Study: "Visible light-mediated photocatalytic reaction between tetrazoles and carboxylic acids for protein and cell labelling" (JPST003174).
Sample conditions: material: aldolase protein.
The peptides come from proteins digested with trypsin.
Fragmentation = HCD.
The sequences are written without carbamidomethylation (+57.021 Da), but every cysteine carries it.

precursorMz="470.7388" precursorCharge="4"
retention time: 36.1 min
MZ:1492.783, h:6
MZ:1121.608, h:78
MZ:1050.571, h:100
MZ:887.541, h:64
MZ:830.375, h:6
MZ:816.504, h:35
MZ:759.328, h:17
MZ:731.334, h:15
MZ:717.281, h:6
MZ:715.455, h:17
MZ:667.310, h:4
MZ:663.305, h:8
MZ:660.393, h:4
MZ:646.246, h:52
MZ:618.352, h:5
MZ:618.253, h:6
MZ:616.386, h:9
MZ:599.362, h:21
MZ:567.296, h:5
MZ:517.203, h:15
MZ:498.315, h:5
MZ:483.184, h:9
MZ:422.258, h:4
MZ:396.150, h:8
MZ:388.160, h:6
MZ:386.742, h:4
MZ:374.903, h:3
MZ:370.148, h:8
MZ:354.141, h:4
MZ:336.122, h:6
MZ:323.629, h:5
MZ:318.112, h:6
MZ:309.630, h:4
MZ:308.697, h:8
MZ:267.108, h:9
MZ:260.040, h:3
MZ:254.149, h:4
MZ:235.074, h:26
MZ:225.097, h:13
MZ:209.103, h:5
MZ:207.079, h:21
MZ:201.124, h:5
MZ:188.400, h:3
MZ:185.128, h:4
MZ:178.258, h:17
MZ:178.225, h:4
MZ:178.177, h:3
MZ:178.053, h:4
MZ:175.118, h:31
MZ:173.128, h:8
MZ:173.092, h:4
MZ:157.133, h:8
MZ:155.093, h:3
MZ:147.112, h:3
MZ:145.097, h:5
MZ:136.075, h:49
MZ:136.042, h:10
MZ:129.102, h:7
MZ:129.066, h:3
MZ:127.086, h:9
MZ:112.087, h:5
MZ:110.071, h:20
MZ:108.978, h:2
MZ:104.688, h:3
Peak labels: 175.118 (y1 +R); 616.386 (y5); 308.697 (y5(2+)); 715.455 (y6 +V); 816.504 (y7 +T); 887.541 (y8 +A); 1050.571 (y9 +M[Dioxidation]); 1121.608 (y10 +A); 1492.783 (y13 +EEI); 388.160 (b3 +YSH); 517.203 (b4 +E); 646.246 (b5 +E); 323.629 (b5(2+)); 759.328 (b6 +I); 830.375 (b7 +A); 498.315 (y4-NH3); 599.362 (y5-NH3); 370.148 (b3-H2O); 618.253 (a5); 731.334 (a6); 145.097 (int. AT-CO); 157.133 (int. IA-CO); 173.092 (int. AT); 173.128 (int. TV-CO); 185.128 (int. IA); 201.124 (int. TV); 207.079 (int. AM[Dioxidation]-CO); 225.097 (int. SH); 235.074 (int. AM[Dioxidation]); 267.108 (int. HE); 318.112 (int. M[Dioxidation]AT-H2O); 336.122 (int. M[Dioxidation]AT); 354.141 (int. SHE); 396.150 (int. HEE); 483.184 (int. SHEE); 110.071 (imm. H); 112.087 (imm. R-NH3); 136.075 (imm. Y)
First choice: YSHEEIAM[Dioxidation]ATVTALRR - 90%
Formula: C79H130N24O27S
Monoisotopic mass: 1878.9258 Da
Error: +0.2 ppm
Share of listed intensity explained: 85%
Bonds covered: 10 of 15
Measured neutral mass: 1878.926 Da